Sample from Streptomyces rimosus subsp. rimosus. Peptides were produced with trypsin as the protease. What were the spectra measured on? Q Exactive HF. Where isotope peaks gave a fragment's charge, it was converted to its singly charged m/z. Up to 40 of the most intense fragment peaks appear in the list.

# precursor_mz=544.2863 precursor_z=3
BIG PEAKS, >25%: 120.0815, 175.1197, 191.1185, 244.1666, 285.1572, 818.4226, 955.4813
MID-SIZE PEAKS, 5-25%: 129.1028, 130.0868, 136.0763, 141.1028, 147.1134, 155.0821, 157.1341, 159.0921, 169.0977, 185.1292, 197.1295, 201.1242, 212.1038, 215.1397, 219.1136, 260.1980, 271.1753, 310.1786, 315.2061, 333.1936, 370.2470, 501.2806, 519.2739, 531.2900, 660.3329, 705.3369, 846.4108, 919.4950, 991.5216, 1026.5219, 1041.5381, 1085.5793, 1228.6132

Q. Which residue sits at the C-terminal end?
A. It is arginine (R).

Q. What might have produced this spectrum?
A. FAALTTAHLADAC[Carbamidomethyl]LR (high)

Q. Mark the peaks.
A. 120.08 is F immonium; 157.13 is internal AL-CO; 175.12 is y1; 185.13 is internal AL; 191.12 is a2; 197.13 is internal LT-H2O; 215.14 is internal LT; 219.11 is b2; 271.18 is y2-NH3; 519.27 is y4; 705.34 is y6; 818.42 is y7; 955.48 is y8; 1026.52 is y9; 1228.61 is y11

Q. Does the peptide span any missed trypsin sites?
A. No.

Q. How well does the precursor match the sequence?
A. Error in ppm: +4.5 (calculated m/z 544.2838).

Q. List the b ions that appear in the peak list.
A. b2.

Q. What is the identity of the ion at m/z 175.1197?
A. The ion at m/z 175.1197 is y1, corresponding to the last residue (R), charge 1+.